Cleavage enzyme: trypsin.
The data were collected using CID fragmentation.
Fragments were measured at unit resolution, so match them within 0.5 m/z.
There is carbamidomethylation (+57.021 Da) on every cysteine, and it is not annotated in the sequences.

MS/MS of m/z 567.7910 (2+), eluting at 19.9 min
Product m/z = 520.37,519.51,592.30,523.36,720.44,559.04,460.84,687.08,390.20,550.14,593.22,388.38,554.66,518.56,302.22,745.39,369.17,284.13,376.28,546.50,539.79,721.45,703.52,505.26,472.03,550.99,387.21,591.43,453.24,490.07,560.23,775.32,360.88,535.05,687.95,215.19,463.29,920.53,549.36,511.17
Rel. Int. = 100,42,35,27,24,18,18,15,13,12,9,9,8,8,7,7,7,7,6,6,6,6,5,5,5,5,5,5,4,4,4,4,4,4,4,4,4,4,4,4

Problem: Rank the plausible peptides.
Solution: VDSLKSDQSR, 0.99

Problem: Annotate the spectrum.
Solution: b2 at 215.19, b3-H2O at 284.13, b3 at 302.22, y6++ at 360.88, a4 at 387.21, y3 at 390.20, y8++ at 460.84, y4 at 505.26, precursor-H2O++ at 559.04, y5 at 592.30, y5 iso1 at 593.22, y6 at 720.44, y6 iso1 at 721.45, b7 at 745.39, y8 at 920.53

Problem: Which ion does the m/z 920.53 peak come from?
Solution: The identity of the m/z 920.53 peak is y8: the last 8 residues (SLKSDQSR), charge 1+.

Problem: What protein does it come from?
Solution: Keratin, type II cytoskeletal 1 (Krt1, P04104), residues 250 to 259.

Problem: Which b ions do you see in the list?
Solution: b2, b3 and b7.

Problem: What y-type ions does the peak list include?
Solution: y3, y4, y5, y6 and y8.